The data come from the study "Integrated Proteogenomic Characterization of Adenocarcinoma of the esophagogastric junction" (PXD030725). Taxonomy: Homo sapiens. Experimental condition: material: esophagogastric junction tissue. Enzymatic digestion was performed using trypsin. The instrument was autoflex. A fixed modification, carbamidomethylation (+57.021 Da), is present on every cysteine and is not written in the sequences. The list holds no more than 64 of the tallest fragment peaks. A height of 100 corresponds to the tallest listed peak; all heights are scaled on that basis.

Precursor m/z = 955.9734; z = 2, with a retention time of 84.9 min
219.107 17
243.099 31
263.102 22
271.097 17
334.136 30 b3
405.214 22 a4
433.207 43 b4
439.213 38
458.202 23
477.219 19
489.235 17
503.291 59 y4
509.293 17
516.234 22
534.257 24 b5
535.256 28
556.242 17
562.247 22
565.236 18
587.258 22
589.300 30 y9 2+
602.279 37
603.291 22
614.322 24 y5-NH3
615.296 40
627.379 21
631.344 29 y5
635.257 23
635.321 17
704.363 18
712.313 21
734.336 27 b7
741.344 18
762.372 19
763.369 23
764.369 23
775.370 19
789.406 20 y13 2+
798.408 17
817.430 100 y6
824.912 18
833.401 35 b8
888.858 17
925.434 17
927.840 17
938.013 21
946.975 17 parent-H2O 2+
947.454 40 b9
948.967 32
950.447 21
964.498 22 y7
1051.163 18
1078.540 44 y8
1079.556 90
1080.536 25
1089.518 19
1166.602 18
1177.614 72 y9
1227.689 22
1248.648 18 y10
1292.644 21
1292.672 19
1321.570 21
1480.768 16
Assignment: AFDVTEAVNFWQQLSR
Confidence in the match: 0.99
Chemical formula: C87H127N23O26; Precursor mass error: -0.0 ppm; Observed mass: 1909.932 Da